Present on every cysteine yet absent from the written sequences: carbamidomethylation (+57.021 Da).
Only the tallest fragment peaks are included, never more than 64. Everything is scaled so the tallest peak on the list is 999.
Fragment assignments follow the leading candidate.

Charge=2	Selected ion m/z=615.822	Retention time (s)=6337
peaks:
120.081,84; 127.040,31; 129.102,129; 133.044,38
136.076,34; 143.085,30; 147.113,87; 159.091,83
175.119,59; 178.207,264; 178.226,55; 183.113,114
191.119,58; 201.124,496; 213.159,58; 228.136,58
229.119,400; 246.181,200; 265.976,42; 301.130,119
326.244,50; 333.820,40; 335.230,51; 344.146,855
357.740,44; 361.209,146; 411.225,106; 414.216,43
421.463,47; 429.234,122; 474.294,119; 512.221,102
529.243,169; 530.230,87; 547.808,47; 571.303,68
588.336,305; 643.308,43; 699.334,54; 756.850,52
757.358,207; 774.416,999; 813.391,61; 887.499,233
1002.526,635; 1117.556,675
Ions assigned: y1 = 147.113, y2 = 246.181, y3 = 361.209, y4 = 474.294, y5 = 588.336, y6 = 774.416, y7 = 887.499, y8 = 1002.526, y9 = 1117.556, b2 = 229.119, b3 = 344.146, b5 = 643.308, b6 = 757.358, y1-18 = 129.102, a2 = 201.124, int NL = 228.136, int WN = 301.130, int IWN = 414.216, int DIWN = 529.243, Imm-W = 159.091
ID: IDDIWNLDVK
Assignment confidence: high, 99%
Runners-up: none
Mods: none
Elemental formula: C56H87N13O18
Calculated monoisotopic mass: 1229.6292 Da
Intensity explained: 77%
Order not fixed by the main ion series: none

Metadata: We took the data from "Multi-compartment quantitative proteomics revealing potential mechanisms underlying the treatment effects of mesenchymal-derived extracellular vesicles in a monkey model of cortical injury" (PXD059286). Organism(s): Macaca mulatta. Conditions of this sample: material: depleted plasma; health: cortical injury of primary motor cortex; time: 14 days after injury (before second infusion). Protein cleavage by trypsin. Instrument used: Orbitrap Fusion Lumos. Fragmentation used: HCD.